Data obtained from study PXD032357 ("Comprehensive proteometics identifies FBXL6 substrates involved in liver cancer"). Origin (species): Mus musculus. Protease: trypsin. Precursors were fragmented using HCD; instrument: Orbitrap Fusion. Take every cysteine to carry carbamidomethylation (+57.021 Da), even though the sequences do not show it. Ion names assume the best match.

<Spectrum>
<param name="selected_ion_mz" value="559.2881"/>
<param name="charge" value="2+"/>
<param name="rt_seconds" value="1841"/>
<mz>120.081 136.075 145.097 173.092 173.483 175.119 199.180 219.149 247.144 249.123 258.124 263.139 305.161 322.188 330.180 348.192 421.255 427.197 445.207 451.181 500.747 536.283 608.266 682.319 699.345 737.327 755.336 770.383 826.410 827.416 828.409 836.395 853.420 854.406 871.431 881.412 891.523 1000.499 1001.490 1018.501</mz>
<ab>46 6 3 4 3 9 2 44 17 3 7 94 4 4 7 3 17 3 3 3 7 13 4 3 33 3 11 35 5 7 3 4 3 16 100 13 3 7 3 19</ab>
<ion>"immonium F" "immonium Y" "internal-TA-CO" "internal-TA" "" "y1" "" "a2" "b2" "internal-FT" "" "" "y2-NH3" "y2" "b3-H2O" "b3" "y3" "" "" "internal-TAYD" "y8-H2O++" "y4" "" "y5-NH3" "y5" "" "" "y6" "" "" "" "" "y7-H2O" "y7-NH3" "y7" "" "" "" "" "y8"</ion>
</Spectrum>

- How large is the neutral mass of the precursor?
  1116.562 Da; that is (m/z − 1.00728) times 2.

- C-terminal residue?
  Residue: arginine (R).

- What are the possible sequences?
  VFTAYDVFR
Match confidence: secure

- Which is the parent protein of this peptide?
  Alpha-tocopherol transfer protein (Ttpa, Q8BWP5), residues 126 to 134.

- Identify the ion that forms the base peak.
  The peak at m/z 871.431 comes from y7, that is, the last 7 residues (TAYDVFR), charge 1+.